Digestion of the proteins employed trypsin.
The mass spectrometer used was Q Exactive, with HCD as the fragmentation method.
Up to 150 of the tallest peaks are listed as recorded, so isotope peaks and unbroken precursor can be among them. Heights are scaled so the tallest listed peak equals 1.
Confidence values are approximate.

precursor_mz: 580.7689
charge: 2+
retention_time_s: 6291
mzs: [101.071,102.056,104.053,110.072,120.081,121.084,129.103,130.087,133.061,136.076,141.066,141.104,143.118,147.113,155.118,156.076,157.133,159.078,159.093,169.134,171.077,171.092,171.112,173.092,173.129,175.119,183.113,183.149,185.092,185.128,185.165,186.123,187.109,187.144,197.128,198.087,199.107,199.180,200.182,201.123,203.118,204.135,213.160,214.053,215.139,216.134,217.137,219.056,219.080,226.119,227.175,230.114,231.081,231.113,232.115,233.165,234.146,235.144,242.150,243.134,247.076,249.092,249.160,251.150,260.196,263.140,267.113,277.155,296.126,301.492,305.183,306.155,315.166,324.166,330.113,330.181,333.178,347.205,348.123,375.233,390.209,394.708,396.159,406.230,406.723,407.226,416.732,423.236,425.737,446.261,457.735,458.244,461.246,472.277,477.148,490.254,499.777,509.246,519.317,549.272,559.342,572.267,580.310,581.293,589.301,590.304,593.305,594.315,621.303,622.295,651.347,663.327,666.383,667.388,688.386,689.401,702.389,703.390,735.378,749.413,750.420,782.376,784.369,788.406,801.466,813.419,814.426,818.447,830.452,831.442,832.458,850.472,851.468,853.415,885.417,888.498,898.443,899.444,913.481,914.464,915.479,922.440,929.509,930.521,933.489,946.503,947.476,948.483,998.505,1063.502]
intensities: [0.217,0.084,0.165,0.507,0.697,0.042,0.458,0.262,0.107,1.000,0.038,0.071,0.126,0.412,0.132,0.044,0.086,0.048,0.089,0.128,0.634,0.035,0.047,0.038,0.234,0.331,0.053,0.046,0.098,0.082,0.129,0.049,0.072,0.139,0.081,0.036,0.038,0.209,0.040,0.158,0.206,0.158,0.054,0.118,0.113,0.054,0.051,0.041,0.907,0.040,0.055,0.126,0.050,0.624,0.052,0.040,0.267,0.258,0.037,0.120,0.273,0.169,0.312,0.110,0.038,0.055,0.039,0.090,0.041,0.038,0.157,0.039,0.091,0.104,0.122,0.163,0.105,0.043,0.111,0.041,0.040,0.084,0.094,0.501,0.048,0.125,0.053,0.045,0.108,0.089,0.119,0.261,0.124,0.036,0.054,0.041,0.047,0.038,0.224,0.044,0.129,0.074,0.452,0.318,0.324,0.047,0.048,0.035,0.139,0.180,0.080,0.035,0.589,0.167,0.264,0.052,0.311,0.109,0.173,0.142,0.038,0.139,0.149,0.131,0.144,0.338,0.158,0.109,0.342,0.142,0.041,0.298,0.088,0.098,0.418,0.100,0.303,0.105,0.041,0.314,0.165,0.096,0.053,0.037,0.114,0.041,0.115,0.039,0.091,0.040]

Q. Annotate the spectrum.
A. y1 (147.113) | y2 (234.146) | y3 (305.183) | y4 (406.230) | y5 (519.317) | y6 (666.383) | y7 (813.419) | y8 (914.464) | y8++ (457.735) | b2 (247.076) | b3 (348.123) | y1-H2O (129.103) | y1-NH3 (130.087) | y2-H2O (216.134) | y8-CH4SO (850.472) | y8-CH4SO++ (425.737) | b3-H2O (330.113) | b4-H2O (477.148) | a2 (219.080) | internal-TM[Oxidation]F (396.159) | internal-TM[Oxidation]FI (509.246) | imm M (104.053) | imm F (120.081) | imm F iso1 (121.084) | y6 iso1 (667.388) | y7 iso1 (814.426) | y8-CH4SO iso1 (851.468)

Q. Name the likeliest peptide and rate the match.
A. DMTM[Oxidation]FITASK
Confidence: 99%
Competing matches: none

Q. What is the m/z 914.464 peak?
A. The ion y8 gives the peak at m/z 914.464; it corresponds to the last 8 residues (TMFITASK), charge 1+.

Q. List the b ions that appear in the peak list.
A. b2 and b3.

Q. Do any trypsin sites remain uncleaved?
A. No.